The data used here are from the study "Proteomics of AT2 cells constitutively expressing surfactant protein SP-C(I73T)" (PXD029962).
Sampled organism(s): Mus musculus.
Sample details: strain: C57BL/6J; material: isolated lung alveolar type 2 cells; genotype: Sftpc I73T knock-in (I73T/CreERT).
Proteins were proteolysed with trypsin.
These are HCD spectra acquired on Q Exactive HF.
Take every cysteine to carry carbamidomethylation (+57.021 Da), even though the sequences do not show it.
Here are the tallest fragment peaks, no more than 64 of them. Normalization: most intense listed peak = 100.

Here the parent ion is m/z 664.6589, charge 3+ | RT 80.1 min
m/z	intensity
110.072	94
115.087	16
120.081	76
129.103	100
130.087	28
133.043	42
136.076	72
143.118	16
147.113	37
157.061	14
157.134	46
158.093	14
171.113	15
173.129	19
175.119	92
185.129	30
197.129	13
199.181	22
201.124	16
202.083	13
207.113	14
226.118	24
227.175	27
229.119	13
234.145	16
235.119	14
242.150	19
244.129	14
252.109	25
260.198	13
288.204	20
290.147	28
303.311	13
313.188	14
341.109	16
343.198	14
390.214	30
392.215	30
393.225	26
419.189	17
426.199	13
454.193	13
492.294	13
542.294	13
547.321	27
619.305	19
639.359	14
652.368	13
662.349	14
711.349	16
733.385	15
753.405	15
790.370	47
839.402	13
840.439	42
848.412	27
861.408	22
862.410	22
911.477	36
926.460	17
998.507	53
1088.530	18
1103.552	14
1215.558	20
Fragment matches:
175.119  y1+ +R
288.204  y2+ +L
547.321  y5+ +SAT
662.349  y6+ +D
733.385  y7+ +A
848.412  y8+ +D
711.349  b5+
839.402  b6+ +Q
158.093  y1-NH3+
120.081  F immonium
136.076  Y immonium
Top hit: YRDLYQASFDADSATLR (prob. 99%)
Mass error: +8.2 ppm | Cleavages seen: 8 of 16 | Taxon: Mus musculus | Order not fixed by the main ion series: Y1-Y5, A7-F9, S13-T15
Apparently also in the isolation window: LAGALAHNPNSGLHTINLAGNSLEDR, 4+, precursor 664.60. Ions: b2+ 185.129, b3+ 242.150, y2+ 290.147, b4+ 313.188, y3+ 419.189, y5+ 619.305, y7+ 790.370, y8+ 861.408, y10+ 1088.530